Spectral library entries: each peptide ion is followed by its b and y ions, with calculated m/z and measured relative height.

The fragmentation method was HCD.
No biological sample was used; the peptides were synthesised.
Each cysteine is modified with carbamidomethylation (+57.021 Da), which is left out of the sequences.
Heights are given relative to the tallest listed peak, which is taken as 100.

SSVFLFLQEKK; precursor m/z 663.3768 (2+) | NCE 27
147.113	16	y1
175.071	15	b2
274.140	44	b3
275.208	25	y2
396.734	2	y6++
404.250	10	y3
421.208	33	b4
453.276	5	y7++
526.811	57	y8++
532.309	22	y4
534.292	14	b5
576.345	53	y9++
619.861	14	y10++
645.393	38	y5
681.361	9	b6
792.461	100	y6
794.445	4	b7
905.545	71	y7
922.503	2	b8
1051.546	7	b9
1052.614	82	y8
1151.682	10	y9
1179.641	1	b10

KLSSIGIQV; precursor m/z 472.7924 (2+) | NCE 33
118.086	78	y1
242.186	33	b2
246.145	46	y2
350.224	84	b7++
414.253	55	b8++
699.440	100	b7
827.499	45	b8

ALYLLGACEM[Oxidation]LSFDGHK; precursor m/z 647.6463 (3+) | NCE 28
147.113	8	y1
185.128	31	b2
341.193	12	y3
348.192	51	b3
456.220	6	y4
461.276	22	b4
540.245	3	y9++
574.360	3	b5
603.289	13	y5
620.260	22	y10++
655.779	17	y11++
684.290	89	y12++
690.321	27	y6
740.832	100	y13++
797.374	39	y14++
803.405	18	y7
878.905	45	y15++
950.440	13	y8
1079.483	7	y9
1239.513	7	y10
1367.572	7	y12

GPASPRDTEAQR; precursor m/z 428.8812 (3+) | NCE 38
155.081	25	b2
175.119	26	y1
226.119	6	b3
374.215	12	y3
486.746	21	y8++
530.263	47	y9++
565.781	100	y10++
604.305	13	y5
719.332	8	y6

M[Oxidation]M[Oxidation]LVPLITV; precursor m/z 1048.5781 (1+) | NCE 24
295.078	5	b2
332.218	1	y3
408.162	17	b3
507.231	100	b4
542.355	82	y5
604.283	1	b5
641.423	6	y6
717.367	15	b6
754.507	1	y7
830.451	57	b7
931.499	15	b8